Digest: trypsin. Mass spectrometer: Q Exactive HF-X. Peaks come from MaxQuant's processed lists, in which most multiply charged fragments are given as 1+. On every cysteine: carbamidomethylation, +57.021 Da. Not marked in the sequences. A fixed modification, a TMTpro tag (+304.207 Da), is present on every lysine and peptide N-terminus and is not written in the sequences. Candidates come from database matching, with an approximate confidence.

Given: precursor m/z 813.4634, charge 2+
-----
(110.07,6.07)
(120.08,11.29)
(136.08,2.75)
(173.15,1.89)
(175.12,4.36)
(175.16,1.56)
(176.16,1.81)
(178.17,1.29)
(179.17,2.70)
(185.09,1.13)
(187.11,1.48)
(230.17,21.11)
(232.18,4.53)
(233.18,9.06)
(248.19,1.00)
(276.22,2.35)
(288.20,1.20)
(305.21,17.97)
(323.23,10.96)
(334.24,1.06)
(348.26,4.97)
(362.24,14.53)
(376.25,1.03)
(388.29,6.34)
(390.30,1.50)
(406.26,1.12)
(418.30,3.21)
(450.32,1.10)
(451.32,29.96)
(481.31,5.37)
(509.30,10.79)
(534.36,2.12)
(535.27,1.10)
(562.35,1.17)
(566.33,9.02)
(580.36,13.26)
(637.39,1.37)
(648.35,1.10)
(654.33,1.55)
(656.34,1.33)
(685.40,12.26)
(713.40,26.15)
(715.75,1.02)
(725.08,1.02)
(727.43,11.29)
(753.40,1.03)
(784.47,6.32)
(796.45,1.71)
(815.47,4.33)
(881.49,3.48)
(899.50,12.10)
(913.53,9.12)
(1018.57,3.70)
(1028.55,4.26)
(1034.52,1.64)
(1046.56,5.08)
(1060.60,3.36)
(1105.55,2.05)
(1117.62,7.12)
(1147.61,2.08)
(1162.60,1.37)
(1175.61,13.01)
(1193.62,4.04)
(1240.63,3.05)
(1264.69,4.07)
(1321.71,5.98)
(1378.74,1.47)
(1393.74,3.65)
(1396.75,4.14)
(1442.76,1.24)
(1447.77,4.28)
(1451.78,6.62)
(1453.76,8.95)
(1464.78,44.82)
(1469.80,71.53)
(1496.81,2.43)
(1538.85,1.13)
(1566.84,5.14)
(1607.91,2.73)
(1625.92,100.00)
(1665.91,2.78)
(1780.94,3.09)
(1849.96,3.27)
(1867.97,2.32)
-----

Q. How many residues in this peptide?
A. Number of residues: 9.

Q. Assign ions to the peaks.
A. 451.32 (y1); 580.36 (y2); 727.43 (y3); 913.53 (y5); 1060.60 (y6); 1117.62 (y7); 1264.69 (y8); 362.24 (b1); 509.30 (b2); 566.33 (b3); 713.40 (b4); 899.50 (b6); 1046.56 (b7); 1175.61 (b8); 562.35 (y2-H2O); 796.45 (y4-H2O); 881.49 (b6-H2O); 1028.55 (b7-H2O); 334.24 (a1); 481.31 (a2); 685.40 (a4); 1018.57 (a7); 1147.61 (a8); 1625.92 (precursor); 120.08 (imm F); 305.21 (whole tag)

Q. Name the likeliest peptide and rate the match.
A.
1. GFGFVSFEK	99%

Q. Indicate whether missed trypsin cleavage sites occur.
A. None were missed.

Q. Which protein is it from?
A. Polyadenylate-binding protein 4 (LOC103048958, A0A9F2R8C8), residues 31 to 39.

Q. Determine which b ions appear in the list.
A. b1, b2, b3, b4, b6, b7 and b8.

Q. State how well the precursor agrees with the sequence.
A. Taking 813.4628 as the calculated m/z, the error equals +0.8 ppm.